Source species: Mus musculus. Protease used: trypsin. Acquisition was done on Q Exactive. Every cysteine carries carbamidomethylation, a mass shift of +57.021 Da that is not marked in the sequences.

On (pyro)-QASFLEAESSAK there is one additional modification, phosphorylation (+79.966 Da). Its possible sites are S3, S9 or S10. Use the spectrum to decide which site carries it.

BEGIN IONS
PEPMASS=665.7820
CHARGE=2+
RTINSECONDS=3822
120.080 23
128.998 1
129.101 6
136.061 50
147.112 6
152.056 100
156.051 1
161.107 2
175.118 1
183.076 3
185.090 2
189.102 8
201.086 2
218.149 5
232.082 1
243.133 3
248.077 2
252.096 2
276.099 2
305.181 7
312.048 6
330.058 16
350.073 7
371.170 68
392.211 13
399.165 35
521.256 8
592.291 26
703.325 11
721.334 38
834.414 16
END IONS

The modified residue is S3: (pyro)-QAS(ph)FLEAESSAK. y6 at 592.291, y7 at 721.334 and y8 at 834.414 can be explained by S3 but not by S9. A fit to y6 at 592.291, y7 at 721.334 and y8 at 834.414 is obtained with S3 and not with S10.

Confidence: 99%
Peak labels:
147.112 y1
218.149 y2
305.181 y3
392.211 y4
521.256 y5
592.291 y6
721.334 y7
834.414 y8
183.076 b2
350.073 b3
129.101 y1-H2O
703.325 y7-H2O
252.096 b3-H3PO4
399.165 b4-H3PO4
201.086 int(EA)
243.133 int(LE)
120.080 imm(F)